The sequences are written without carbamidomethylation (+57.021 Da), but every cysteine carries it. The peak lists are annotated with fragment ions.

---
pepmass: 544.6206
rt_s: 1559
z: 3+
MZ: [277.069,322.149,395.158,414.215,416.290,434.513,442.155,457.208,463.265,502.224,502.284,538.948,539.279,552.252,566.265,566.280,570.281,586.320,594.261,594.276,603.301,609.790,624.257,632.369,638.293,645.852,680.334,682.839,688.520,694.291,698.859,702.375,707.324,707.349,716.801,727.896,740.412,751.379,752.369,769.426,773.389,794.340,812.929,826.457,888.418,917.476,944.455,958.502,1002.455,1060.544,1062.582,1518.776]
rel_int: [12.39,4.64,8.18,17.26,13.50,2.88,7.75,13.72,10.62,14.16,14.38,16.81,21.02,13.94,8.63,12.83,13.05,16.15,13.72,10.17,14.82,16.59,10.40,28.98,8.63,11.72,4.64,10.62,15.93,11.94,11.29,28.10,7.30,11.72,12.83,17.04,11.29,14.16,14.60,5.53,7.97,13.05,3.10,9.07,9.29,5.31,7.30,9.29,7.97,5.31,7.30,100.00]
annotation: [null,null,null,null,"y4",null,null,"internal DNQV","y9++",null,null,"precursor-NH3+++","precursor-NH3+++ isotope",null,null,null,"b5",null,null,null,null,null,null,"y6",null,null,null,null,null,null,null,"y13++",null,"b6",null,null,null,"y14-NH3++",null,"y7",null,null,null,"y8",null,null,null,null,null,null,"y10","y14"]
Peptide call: LDNQVHVGHDTVIGK
Confidence in the match: 99%
Mods: none
Elemental formula: C70H114N22O23
Calculated mass: 1630.8427 Da
Error: -1.7 ppm
Intensity explained: 42%
Bond coverage: 8 of 14
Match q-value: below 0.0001
Precursor neutral mass: 1630.840 Da
Order not shown by the fragments: N3-V5, D10-T11, V12-K15

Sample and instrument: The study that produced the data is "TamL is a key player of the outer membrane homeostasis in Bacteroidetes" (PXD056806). The material is from Flavobacterium johnsoniae. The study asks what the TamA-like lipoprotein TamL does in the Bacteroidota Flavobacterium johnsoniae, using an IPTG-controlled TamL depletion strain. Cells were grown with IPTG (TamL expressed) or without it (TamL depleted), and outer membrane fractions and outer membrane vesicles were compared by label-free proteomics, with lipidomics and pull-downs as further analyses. The sample: medium: CYE medium. Proteolysis was carried out with trypsin. The data come from timsTOF Pro.